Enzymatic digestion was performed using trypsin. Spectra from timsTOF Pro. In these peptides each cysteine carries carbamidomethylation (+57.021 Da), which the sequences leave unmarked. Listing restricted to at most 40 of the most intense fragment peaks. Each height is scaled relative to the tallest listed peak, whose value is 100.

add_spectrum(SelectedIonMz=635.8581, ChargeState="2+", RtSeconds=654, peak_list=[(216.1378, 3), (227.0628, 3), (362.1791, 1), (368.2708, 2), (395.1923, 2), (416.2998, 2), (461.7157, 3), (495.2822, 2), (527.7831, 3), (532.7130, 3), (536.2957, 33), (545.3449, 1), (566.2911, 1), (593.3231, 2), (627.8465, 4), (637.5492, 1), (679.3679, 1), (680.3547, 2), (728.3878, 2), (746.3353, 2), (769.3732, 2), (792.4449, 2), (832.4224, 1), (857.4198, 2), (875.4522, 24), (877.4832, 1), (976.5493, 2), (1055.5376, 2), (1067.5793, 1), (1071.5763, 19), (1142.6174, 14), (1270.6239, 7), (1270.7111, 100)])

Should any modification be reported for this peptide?
No reportable modification.

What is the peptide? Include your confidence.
{"KAPVSENELKR": "99%"}

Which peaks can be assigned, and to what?
ion	m/z
y3+	416.2998
y4+	545.3449
y7+	875.4522
y9+	1071.5763
y9++	536.2957
y10+	1142.6174
y9-NH3++	527.7831
precursor+	1270.7111

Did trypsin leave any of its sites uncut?
2, located after K1 and K10.

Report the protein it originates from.
Subtilase family protein (SAMN05444388_101751, A0A1M5H8U8), residues 44 to 54 (not unique: other genes encoding it, 1).

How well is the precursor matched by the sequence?
By calculation the m/z is 635.8593, which means an error of -1.9 ppm.

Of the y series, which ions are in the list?
y3, y4, y7, y9 and y10.